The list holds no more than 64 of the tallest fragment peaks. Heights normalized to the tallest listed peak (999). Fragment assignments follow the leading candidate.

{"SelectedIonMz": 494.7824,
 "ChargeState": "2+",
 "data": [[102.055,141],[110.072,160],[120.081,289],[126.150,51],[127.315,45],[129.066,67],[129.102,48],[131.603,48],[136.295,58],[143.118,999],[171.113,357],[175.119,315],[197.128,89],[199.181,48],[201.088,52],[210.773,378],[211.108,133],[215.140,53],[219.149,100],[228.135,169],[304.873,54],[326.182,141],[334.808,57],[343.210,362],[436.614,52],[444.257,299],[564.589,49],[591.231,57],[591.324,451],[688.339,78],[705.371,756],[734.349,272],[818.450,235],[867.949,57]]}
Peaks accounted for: 143.118 a2 | 705.371 y6 | 591.324 y5 | 343.210 y3 | 171.113 b2 | 175.119 y1 | 444.257 y4 | 120.081 immonium F | 818.450 y7 | 228.135 int LN | 326.182 y3-NH3 | 688.339 y6-NH3
Assignment: GILNFTPAR, probability 0.99
Mass error: +0.1 ppm
Share of listed intensity explained: 68%
Bonds covered: 6 of 8
Organism: Bacillus subtilis
Precursor neutral mass: 987.550 Da
Order not shown by the fragments: G1-I2, P7-A8

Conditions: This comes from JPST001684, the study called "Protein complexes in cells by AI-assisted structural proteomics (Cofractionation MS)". Organism: Bacillus subtilis subsp. subtilis str. 168. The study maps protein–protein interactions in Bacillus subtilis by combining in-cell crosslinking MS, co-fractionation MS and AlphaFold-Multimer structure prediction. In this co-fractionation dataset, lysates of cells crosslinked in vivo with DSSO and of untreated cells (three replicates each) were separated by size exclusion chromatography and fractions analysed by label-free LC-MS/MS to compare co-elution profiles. Recorded for this sample: strain: 168. The peptides result from digestion with trypsin. Instrument of acquisition: Q Exactive.